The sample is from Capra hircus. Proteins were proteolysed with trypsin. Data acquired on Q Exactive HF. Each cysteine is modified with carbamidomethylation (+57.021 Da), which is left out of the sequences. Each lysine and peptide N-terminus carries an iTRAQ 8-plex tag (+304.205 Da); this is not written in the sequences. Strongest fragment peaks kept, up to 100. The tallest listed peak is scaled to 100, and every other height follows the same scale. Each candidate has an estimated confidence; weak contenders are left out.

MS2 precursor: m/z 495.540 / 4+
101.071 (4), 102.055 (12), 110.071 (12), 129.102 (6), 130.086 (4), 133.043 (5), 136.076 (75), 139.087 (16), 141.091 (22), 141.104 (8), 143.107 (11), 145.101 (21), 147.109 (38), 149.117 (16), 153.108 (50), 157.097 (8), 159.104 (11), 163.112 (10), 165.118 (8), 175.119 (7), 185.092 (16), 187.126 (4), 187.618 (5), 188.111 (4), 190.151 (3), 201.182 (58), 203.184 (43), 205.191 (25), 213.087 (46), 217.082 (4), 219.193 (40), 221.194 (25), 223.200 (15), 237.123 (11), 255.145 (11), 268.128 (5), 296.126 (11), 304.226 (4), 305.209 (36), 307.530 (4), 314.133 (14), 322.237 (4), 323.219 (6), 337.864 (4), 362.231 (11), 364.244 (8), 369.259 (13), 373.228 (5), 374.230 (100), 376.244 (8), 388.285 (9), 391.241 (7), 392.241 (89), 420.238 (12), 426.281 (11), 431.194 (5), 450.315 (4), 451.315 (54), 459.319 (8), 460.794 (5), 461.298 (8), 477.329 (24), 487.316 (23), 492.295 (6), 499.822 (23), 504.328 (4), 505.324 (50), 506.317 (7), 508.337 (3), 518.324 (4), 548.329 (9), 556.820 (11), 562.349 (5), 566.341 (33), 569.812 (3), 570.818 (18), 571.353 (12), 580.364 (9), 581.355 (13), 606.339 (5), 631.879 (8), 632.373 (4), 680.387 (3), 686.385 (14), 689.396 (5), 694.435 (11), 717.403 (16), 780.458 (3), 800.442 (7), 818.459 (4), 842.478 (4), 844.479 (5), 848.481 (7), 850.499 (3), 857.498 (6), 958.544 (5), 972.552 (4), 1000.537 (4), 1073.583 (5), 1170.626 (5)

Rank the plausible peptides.
* SLPDTYKDK (90%)

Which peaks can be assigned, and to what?
y1 +K (451.315), y2 +D (566.341), y3²⁺ +K (499.822), y4²⁺ +Y (581.355), y5²⁺ +T (631.879), y6²⁺ +D (689.396), b1 +S (392.241), b2 +L (505.324), b4 +PD (717.403), b5 +T (818.459), y2-H2O (548.329), y6-H2O²⁺ (680.387), b2-H2O (487.316), b5-H2O (800.442), a1 (364.244), a2 (477.329), int(PDT) (314.133), imm Y (136.076), whole tag (305.209)